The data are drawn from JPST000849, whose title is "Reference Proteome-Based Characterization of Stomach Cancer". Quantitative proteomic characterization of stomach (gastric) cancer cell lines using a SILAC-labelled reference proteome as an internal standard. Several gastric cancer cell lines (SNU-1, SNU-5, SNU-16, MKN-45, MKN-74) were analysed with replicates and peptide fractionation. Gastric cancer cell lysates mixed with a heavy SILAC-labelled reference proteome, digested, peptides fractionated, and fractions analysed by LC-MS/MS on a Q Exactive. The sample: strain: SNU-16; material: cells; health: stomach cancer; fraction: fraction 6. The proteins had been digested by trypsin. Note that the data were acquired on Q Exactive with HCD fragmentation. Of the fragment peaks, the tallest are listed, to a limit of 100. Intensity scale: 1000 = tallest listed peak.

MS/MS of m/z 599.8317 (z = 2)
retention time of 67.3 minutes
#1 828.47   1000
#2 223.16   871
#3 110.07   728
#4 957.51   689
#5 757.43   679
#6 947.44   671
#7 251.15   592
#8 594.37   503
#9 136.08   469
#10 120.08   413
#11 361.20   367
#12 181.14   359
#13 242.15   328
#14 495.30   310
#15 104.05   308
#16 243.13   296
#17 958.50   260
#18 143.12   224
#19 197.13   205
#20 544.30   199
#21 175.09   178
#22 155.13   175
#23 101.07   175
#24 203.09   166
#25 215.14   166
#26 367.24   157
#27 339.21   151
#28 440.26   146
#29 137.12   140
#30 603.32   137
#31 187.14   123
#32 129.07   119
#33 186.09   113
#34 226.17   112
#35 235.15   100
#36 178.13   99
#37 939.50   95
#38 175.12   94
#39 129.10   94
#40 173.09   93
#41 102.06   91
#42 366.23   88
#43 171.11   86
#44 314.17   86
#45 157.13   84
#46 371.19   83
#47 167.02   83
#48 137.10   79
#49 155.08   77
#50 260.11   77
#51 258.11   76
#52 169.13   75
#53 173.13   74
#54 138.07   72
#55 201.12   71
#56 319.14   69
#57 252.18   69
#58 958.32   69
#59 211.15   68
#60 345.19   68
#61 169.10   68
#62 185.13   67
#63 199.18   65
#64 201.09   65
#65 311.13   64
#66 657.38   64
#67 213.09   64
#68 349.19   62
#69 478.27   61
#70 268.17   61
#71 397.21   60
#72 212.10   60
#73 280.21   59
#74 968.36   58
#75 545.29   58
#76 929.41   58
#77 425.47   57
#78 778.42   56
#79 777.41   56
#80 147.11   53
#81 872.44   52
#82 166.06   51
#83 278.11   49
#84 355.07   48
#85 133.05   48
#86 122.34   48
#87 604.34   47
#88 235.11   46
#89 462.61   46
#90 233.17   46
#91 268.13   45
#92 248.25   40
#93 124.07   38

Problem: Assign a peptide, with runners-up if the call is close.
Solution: GALEAYVQSVR(+6.02)
Confidence in the match: confident
Other candidates: n/a

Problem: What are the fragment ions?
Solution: 181.14: y1 +R(+6.02), 280.21: y2 +V, 367.24: y3 +S, 495.30: y4 +Q, 594.37: y5 +V, 757.43: y6 +Y, 828.47: y7 +A, 957.51: y8 +E, 129.07: b2 +GA, 242.15: b3 +L, 371.19: b4 +E, 478.27: y4-NH3, 939.50: y8-H2O, 101.07: a2, 314.17: int(ALE), 102.06: immonium E, 136.08: immonium Y

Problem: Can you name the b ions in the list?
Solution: b2, b3 and b4.

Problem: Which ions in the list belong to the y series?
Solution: y1, y2, y3, y4, y5, y6, y7 and y8.

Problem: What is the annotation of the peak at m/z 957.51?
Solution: At m/z 957.51 the ion is y8, which denotes the last 8 residues (EAYVQSVR), charge 1+.

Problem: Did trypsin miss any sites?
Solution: No, none.